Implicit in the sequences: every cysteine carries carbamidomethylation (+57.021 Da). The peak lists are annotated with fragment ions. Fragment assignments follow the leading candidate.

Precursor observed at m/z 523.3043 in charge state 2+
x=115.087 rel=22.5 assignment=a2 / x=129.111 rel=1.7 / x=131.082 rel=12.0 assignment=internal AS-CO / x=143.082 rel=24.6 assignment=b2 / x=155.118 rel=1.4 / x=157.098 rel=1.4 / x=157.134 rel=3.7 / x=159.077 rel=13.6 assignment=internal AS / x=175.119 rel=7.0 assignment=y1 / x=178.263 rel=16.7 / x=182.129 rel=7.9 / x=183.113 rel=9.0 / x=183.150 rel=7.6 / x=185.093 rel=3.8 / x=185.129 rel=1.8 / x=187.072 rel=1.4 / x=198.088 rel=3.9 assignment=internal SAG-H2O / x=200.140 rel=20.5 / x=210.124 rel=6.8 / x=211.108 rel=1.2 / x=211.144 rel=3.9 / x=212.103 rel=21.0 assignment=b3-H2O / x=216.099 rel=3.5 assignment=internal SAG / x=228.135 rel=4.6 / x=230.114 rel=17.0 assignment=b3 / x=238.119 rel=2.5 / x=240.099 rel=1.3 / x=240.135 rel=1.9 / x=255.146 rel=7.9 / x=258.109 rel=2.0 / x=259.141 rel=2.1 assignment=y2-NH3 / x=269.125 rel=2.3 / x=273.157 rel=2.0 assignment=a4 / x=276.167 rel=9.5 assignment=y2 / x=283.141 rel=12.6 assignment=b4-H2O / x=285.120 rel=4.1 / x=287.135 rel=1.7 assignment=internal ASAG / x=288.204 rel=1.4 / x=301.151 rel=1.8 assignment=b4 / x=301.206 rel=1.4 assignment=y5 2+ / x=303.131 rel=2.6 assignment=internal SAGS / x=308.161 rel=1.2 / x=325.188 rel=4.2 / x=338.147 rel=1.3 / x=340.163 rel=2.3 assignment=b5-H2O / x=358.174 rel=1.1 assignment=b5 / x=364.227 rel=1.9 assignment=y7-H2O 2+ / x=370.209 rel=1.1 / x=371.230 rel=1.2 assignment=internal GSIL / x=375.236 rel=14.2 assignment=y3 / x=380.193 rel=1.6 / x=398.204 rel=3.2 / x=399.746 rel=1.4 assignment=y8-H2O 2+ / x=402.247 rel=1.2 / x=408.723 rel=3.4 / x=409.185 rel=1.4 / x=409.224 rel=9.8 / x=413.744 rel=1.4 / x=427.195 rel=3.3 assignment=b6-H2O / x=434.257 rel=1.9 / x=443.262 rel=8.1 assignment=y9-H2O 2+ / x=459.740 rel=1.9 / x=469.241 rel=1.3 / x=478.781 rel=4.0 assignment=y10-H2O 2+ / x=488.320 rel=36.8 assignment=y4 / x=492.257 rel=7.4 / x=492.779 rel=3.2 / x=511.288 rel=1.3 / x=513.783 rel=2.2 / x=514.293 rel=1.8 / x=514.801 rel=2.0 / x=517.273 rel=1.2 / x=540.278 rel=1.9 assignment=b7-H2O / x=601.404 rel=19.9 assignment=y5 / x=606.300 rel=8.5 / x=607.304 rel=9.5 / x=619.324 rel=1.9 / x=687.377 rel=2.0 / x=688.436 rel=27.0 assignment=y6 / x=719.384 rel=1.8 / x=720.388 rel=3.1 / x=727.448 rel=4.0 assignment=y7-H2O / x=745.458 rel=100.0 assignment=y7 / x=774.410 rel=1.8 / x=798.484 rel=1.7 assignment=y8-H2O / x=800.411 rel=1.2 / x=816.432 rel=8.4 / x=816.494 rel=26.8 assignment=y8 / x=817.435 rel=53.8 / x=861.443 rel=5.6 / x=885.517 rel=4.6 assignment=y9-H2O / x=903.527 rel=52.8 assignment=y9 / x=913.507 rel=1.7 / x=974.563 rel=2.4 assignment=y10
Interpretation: AASAGSILVTR
Est. probability: 0.99
Modifications: none
Elemental formula: C44H80N14O15
Precursor error: +1.2 ppm
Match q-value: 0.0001
Precursor neutral mass: 1044.594 Da
Probable second peptide in the scan: QVPINPYGR [z=2] - b2 228.135, b3 325.188, y4 492.257, y5 606.300, y6 719.384, y7 816.432

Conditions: The sample analysed here came from Rhizobium etli CFN 42. Experimental condition: strain: CFN42; material: free-living cells; setting: free-living culture; time: 6 h growth; medium: minimal medium with ammonium chloride and succinate. Proteolytic enzyme: trypsin. Mass spectrometer LTQ, fragmentation HCD.